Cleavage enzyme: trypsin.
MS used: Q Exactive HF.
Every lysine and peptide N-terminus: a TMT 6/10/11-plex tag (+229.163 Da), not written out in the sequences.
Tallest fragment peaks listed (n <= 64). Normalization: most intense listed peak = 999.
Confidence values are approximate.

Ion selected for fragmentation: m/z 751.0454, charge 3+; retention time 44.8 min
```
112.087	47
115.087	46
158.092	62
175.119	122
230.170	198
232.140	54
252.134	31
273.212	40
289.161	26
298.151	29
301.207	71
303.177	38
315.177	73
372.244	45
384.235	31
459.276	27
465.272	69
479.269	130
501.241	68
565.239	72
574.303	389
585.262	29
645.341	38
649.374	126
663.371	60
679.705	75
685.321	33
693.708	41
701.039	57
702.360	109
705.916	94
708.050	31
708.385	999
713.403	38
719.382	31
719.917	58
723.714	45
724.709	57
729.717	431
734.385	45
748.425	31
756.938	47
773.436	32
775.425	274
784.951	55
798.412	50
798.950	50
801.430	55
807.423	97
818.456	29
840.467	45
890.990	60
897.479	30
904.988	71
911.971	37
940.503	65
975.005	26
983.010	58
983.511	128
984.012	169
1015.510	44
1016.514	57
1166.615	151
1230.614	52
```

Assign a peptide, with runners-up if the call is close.
* AASDAGVRPATVLGTM(+15.99)EM(+15.99)GR - near certain

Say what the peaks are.
112.09: imm R-NH3, 158.09: y1-NH3, 175.12: y1, 230.17: whole tag, 232.14: y2, 273.21: a1, 301.21: b1, 315.18: y3-CH4SO, 372.24: b2, 384.24: AGVR internal, 459.28: b3, 479.27: b8^2+, 574.30: b4, 645.34: b5, 663.37: b12^2+, 702.36: b6, 719.92: b13^2+, 729.72: parent-CH4SO^3+, 748.43: b14^2+, 773.44: a7, 798.95: b15^2+, 801.43: b7, 940.50: b8-NH3, 1230.61: y12-CH4SO

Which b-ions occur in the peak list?
b1, b2, b3, b4, b5, b6, b7, b8, b12, b13, b14 and b15.

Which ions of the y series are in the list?
y1 and y2.

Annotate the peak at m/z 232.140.
That's y2 at m/z 232.140, in other words the last 2 residues (GR), charge 1+.

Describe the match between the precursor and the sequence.
With a calculated m/z of 751.0506, the error comes to -6.9 ppm.